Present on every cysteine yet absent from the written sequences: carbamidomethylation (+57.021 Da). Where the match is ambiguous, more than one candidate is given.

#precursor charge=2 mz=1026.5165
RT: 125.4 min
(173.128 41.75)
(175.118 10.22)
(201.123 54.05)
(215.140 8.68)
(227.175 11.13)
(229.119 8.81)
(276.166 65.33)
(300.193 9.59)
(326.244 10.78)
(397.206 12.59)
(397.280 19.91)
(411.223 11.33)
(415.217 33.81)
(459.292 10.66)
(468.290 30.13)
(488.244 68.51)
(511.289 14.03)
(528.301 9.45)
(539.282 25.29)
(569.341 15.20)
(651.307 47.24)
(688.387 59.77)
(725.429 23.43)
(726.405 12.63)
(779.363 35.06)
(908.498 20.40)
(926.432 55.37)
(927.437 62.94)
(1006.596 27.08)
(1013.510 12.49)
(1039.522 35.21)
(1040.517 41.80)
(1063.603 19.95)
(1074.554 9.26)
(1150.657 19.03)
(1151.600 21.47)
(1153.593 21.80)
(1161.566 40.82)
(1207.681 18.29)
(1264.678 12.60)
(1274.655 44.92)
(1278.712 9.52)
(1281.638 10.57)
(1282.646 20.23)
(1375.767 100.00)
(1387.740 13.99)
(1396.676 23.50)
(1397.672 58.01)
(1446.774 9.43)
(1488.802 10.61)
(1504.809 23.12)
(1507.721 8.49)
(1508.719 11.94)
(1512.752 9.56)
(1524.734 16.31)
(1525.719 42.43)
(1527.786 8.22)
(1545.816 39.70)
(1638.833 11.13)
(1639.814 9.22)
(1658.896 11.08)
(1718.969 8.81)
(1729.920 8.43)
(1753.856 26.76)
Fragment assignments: 175.118 y1, 276.166 y2, 488.244 y4, 651.307 y5, 779.363 y6, 926.432 y7, 1039.522 y8, 1281.638 y10, 1396.676 y11, 1524.734 y12, 201.123 b2, 300.193 b3, 415.217 b4, 528.301 b5, 1013.510 b9, 397.206 b4-H2O, 173.128 a2, 927.437 y7 isotope, 1040.517 y8 isotope
Candidate: SLVDLQDELLFQYPDTR
P(correct): 0.99
Modifications: none | Elemental formula: C92H142N22O31 | Calculated mass: 2051.0211 Da | Share of listed intensity explained: 40% | Backbone bonds with an ion: 13 of 16 | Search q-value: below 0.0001 | Protein match: Apoptosis antagonizing transcription factor (Aatf, A0A8C2LHT3) | Position in protein: 296-312 | Measured neutral mass: 2051.018 Da

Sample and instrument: The origin of the sample is Cricetulus griseus. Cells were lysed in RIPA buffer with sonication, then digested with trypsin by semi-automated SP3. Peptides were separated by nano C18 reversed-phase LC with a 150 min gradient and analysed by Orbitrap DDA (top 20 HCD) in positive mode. Experimental condition: strain: CHO-K1 (monoclonal antibody producing); material: cells; medium: SFM-II; treatment: 37 °C (no shift). The proteins underwent trypsin digestion. Mass spectrometer Orbitrap Eclipse, fragmentation HCD.